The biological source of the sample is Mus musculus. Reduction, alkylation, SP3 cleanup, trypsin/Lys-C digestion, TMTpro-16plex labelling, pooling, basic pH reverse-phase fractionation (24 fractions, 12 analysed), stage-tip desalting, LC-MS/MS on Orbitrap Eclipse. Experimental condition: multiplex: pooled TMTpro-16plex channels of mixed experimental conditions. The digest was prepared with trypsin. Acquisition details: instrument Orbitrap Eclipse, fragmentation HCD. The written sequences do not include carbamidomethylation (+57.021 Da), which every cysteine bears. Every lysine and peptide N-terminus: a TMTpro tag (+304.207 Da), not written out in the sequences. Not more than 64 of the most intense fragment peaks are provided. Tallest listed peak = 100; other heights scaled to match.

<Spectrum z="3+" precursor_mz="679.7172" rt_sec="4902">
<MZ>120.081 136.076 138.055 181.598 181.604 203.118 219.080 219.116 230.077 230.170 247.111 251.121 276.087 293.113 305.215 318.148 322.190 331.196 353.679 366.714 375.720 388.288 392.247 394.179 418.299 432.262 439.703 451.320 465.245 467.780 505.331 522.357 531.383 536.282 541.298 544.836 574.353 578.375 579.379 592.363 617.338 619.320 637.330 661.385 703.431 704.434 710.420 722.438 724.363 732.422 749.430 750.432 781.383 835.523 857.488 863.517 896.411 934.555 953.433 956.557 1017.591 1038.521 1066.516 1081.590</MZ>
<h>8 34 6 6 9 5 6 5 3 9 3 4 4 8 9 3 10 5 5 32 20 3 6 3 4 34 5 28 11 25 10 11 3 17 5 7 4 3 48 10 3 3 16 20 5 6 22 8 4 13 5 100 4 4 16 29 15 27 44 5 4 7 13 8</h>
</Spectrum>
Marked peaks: immonium F 120.081, int. AM[Oxidation] 219.080, int. M[Oxidation]V-28 219.116, int. M[Oxidation]V 247.111, cleaved tag 305.215, int. AM[Oxidation]V 318.148, b1 392.247, int. M[Oxidation]VF 394.179, y1 451.320, b2 505.331, y2 522.357, b3-18 574.353, y3 579.379, b3 592.363, b4-18 661.385, y4 710.420, a5 722.438, b5-18 732.422, b5 750.432, a6 835.523, y5 857.488, b6 863.517, b7 934.555, y6 956.557, b8-64 1017.591, b8 1081.590
Sequence: SISSALAM[Oxidation]VFMGAK
P(correct): 99%
Could also be: none in contention
Mods: oxidation on M8
Chemical formula: C78[13C]14H155N17[15N]4O25S2
Monoisotopic mass: 2036.1296 Da
Error: +0.1 ppm
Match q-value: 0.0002
Observed mass: 2036.130 Da